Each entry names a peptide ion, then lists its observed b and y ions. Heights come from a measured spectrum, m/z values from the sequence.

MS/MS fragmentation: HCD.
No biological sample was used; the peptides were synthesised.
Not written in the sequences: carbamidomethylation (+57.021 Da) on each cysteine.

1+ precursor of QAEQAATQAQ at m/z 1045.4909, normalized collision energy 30
147.076 [423] = y1
200.103 [742] = b2
218.114 [557] = y2
329.146 [1000] = b3
346.172 [464] = y3
457.204 [351] = b4
528.241 [732] = b5
589.294 [134] = y6
599.278 [381] = b6
700.326 [1000] = b7
828.385 [587] = b8
899.422 [587] = b9

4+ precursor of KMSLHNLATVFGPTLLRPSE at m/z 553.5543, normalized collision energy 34
148.060 [670] = y1
299.163 [70] = b5++
332.145 [240] = y3
356.184 [190] = b6++
412.726 [110] = b7++
448.245 [190] = b8++
456.761 [280] = y8++
485.272 [50] = y9++
488.246 [310] = y4
498.768 [500] = b9++
548.303 [400] = b10++
597.318 [100] = b5
601.330 [1000] = y5
608.340 [50] = y11++
621.837 [90] = b11++
622.348 [50] = y17+++
650.348 [220] = b12++
698.874 [70] = b13++
711.361 [50] = b6
714.414 [590] = y6
749.398 [60] = b14++
815.462 [480] = y7
824.445 [60] = b7
895.482 [120] = b8
912.515 [160] = y8
969.536 [100] = y9
996.530 [110] = b9
1095.598 [110] = b10

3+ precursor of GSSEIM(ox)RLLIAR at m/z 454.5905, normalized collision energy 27
145.061 [150] = b2
175.119 [50] = y1
246.156 [40] = y2
359.240 [210] = y3
371.258 [80] = y6++
389.182 [30] = b7++
444.776 [270] = y7++
472.324 [110] = y4
501.318 [620] = y8++
565.839 [510] = y9++
585.408 [20] = y5
609.355 [1000] = y10++

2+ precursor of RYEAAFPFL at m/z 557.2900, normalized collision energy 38
132.102 [70] = y1
279.170 [150] = y2
376.223 [110] = y3
449.214 [50] = b3
520.251 [90] = b4
591.289 [580] = b5
738.357 [1000] = b6
982.478 [40] = b8

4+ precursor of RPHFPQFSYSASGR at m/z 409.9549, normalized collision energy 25
160.090 [30] = y3++
175.119 [140] = y1
195.608 [60] = y4++
196.114 [20] = b3++
232.140 [170] = y2
239.124 [80] = y5++
254.161 [410] = b2
269.648 [60] = b4++
318.174 [70] = b5++
319.172 [1000] = y3
333.172 [30] = b8+++
382.204 [760] = b6++
390.210 [820] = y4
391.220 [290] = b3
455.738 [430] = b7++
477.242 [890] = y5
499.254 [490] = b8++
538.288 [320] = b4
580.785 [70] = b9++
624.301 [60] = b10++
640.305 [120] = y6
727.337 [30] = y7
763.400 [210] = b6
910.468 [20] = b7
997.500 [50] = b8

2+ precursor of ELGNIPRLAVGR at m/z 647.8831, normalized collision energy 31
175.119 [326] = y1
232.140 [67] = y2
243.134 [101] = b2
300.155 [22] = b3
331.209 [45] = y3
384.746 [169] = y7++
402.246 [67] = y4
414.198 [169] = b4
441.288 [67] = y8++
498.309 [45] = y9++
515.330 [90] = y5
526.820 [79] = y10++
527.282 [67] = b5
583.362 [1000] = y11++
768.484 [79] = y7
780.436 [56] = b7
964.557 [34] = b9
1063.626 [45] = b10
1120.647 [202] = b11

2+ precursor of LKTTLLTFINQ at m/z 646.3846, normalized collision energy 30
147.076 [760] = y1
242.186 [100] = b2
261.119 [1000] = y2
374.203 [160] = y3
444.282 [50] = b4
521.272 [80] = y4
557.366 [150] = b5
622.320 [100] = y5
670.450 [330] = b6
771.497 [210] = b7
918.566 [360] = b8
1031.650 [240] = b9
1145.693 [80] = b10

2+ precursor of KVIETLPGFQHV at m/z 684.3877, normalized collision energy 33
118.086 [20] = y1
228.171 [130] = b2
255.145 [550] = y2
341.255 [120] = b3
383.204 [70] = y3
470.297 [60] = b4
530.272 [50] = y4
571.345 [50] = b5
587.294 [60] = y5
625.848 [30] = b11++
684.346 [1000] = y6
797.430 [80] = y7
838.503 [20] = b8
898.478 [80] = y8
985.572 [30] = b9
1027.521 [80] = y9
1113.630 [60] = b10
1140.605 [130] = y10
1239.673 [30] = y11

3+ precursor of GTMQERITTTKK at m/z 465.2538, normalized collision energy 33
147.113 [320] = y1
159.076 [210] = b2
275.208 [130] = y2
376.255 [60] = y3
424.272 [60] = y7++
477.303 [80] = y4
488.793 [290] = y8++
552.822 [800] = y9++
578.351 [90] = y5
618.342 [1000] = y10++
668.866 [20] = y11++
691.435 [30] = y6
703.319 [30] = b6
816.403 [20] = b7
917.451 [50] = b8
976.579 [30] = y8